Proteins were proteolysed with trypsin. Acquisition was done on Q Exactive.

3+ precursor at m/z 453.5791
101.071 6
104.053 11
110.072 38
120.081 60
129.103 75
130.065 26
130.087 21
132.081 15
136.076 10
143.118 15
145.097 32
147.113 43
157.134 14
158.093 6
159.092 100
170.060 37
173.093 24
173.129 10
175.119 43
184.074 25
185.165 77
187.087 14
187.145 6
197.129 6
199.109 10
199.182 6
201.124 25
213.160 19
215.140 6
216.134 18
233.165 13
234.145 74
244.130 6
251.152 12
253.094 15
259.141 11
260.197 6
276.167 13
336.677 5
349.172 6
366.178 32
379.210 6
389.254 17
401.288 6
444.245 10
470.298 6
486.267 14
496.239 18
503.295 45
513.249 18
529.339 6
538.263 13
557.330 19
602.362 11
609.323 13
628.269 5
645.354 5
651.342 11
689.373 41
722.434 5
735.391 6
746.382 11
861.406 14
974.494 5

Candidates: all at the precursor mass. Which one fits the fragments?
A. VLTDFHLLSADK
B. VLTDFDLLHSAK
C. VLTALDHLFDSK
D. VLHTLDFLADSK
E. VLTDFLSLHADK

Answer: C
Matched fragment ions of the b and y series: 2 for A, 2 for B, 9 for C, 4 for D and 2 for E.

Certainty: 0.90
Fragment matches: 147.113 -> y1; 234.145 -> y2; 349.172 -> y3; 496.239 -> y4; 609.323 -> y5; 746.382 -> y6; 861.406 -> y7; 974.494 -> y8; 213.160 -> b2; 129.103 -> y1-H2O; 130.087 -> y1-NH3; 216.134 -> y2-H2O; 185.165 -> a2; 366.178 -> int. LDH; 513.249 -> int. DHLF; 110.072 -> immonium H; 120.081 -> immonium F